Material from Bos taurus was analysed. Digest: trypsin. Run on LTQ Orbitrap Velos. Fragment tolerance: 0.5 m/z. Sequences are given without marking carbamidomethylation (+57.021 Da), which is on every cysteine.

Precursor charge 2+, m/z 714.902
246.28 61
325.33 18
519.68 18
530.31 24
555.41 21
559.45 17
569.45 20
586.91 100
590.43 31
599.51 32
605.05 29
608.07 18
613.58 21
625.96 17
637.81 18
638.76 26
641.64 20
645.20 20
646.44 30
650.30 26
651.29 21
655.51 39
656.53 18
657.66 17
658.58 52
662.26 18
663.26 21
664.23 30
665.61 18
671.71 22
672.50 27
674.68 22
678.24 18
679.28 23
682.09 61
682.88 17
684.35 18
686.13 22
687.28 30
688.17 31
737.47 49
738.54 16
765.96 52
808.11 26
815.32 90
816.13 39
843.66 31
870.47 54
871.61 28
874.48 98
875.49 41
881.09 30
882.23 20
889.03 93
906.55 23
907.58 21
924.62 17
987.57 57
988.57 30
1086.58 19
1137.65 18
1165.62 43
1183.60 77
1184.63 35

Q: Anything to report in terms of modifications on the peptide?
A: No, there is none to report.

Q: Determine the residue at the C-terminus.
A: Residue: arginine (R).

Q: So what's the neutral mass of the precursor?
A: In daltons, 1427.789, from (m/z − 1.00728) × 2.

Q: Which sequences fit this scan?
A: ITQVLHFTKDAR (near certain)

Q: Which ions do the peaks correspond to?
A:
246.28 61 y2
325.33 18 b3-H2O
519.68 18 unassigned
530.31 24 unassigned
555.41 21 b5
559.45 17 unassigned
569.45 20 unassigned
586.91 100 unassigned
590.43 31 y5
599.51 32 unassigned
605.05 29 unassigned
608.07 18 y10++
613.58 21 unassigned
625.96 17 unassigned
637.81 18 unassigned
638.76 26 unassigned
641.64 20 unassigned
645.20 20 unassigned
646.44 30 unassigned
650.30 26 unassigned
651.29 21 unassigned
655.51 39 unassigned
656.53 18 unassigned
657.66 17 unassigned
658.58 52 y11++
662.26 18 unassigned
663.26 21 unassigned
664.23 30 unassigned
665.61 18 unassigned
671.71 22 unassigned
672.50 27 unassigned
674.68 22 unassigned
678.24 18 unassigned
679.28 23 unassigned
682.09 61 unassigned
682.88 17 unassigned
684.35 18 unassigned
686.13 22 unassigned
687.28 30 unassigned
688.17 31 unassigned
737.47 49 y6
738.54 16 y6 13C
765.96 52 unassigned
808.11 26 unassigned
815.32 90 unassigned
816.13 39 unassigned
843.66 31 unassigned
870.47 54 unassigned
871.61 28 unassigned
874.48 98 y7
875.49 41 y7 13C
881.09 30 unassigned
882.23 20 unassigned
889.03 93 unassigned
906.55 23 unassigned
907.58 21 unassigned
924.62 17 unassigned
987.57 57 y8
988.57 30 y8 13C
1086.58 19 y9
1137.65 18 unassigned
1165.62 43 unassigned
1183.60 77 b10
1184.63 35 b10 13C